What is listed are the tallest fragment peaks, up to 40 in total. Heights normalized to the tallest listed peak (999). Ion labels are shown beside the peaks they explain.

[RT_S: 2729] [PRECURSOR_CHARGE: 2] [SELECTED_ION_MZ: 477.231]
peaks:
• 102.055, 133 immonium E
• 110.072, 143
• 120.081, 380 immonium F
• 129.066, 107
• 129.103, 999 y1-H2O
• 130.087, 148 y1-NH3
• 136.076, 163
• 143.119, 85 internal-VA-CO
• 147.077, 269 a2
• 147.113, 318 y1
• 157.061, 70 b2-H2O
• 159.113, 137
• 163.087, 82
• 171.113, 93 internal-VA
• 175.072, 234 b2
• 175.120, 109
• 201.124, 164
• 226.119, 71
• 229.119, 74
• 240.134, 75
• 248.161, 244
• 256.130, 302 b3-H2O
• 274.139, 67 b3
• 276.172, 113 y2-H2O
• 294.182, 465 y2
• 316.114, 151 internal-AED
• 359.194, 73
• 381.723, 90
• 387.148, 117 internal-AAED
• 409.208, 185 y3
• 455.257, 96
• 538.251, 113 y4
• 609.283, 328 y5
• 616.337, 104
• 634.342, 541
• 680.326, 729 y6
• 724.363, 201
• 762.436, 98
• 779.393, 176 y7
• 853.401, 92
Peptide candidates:
1. SSVAAEDFK (almost certain, 99%)
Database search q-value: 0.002
From protein: Sterol carrier protein 2 (DPMN_105058, A0A9D4HAW7)
Protein positions: 411-419
Termini: one end was not made by the enzyme

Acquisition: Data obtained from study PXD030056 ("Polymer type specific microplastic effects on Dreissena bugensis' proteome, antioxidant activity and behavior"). Sample organism: Dreissena rostriformis bugensis. Recorded for this sample: material: digestive gland. Digestion enzyme: trypsin. Spectra from Q Exactive HF-X.